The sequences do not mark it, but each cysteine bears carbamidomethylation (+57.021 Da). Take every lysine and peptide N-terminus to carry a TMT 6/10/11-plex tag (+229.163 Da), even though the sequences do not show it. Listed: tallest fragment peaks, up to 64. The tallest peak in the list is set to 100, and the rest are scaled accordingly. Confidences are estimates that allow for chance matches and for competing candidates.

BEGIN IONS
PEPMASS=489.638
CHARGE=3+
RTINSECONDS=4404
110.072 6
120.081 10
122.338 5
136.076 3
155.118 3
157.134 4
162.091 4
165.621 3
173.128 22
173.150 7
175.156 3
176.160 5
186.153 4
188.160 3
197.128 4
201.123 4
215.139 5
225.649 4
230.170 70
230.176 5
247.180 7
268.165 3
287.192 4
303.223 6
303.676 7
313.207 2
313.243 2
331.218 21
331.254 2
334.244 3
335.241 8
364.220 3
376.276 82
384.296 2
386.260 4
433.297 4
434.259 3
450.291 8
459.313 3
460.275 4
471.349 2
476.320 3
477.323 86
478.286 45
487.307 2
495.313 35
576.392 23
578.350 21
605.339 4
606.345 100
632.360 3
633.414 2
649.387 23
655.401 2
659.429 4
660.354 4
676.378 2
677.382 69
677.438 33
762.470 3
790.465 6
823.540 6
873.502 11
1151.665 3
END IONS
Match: TFQAITVTK - secure
Elemental formula: C62[13C]8H117N13[15N]2O18
Monoisotopic mass: 1465.8910 Da
Backbone bonds with an ion: 8 of 8
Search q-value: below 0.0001
From protein: Alpha-fetoprotein (AFP, P02771)
Protein's organism: Homo sapiens
Precursor neutral mass: 1465.892 Da
Residues the ladder does not order: none
Ion assignments:
m/z 376.276: y1
m/z 477.323: y2
m/z 576.392: y3
m/z 677.438: y4
m/z 495.313: y7++
m/z 331.218: b1
m/z 478.286: b2
m/z 606.345: b3
m/z 677.382: b4
m/z 790.465: b5
m/z 459.313: y2-H2O
m/z 659.429: y4-H2O
m/z 460.275: b2-H2O
m/z 660.354: b4-NH3
m/z 873.502: b6-H2O
m/z 303.223: a1
m/z 450.291: a2
m/z 578.350: a3
m/z 649.387: a4
m/z 762.470: a5
m/z 173.128: int TV-CO
m/z 197.128: int IT-H2O
m/z 201.123: int TV
m/z 215.139: int IT
m/z 120.081: immonium F
m/z 230.170: cleaved tag

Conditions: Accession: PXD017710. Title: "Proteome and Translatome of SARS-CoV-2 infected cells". The material is from Homo sapiens. Recorded for this sample: run type: fraction series; material: cells; fraction: 7. The protease used was trypsin. MS/MS on Q Exactive HF, fragmentation by HCD.